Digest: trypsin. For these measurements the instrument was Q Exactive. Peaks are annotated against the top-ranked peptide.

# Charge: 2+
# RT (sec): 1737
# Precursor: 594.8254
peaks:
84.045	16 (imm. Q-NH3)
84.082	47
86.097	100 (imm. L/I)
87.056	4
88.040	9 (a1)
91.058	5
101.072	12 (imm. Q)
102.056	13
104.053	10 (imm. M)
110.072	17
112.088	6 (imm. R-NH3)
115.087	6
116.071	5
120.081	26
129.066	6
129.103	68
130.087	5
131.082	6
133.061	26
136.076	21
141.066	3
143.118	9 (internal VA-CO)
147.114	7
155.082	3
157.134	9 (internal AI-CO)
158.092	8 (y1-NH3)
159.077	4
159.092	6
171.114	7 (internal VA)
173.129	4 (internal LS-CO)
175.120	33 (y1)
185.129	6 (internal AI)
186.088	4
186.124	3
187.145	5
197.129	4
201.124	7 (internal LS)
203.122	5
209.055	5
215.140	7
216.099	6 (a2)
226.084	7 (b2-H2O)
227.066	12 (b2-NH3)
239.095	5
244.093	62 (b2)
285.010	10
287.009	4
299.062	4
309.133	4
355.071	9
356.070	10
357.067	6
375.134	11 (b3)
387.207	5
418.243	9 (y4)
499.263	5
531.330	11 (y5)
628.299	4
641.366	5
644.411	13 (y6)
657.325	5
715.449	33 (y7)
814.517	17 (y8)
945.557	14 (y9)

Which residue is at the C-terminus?
R (arginine).

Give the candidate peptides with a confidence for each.
DQMVAILSGVR - 99%

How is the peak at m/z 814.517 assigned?
For m/z 814.517, the assignment is y8: the last 8 residues (VAILSGVR), charge 1+.

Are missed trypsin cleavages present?
None present.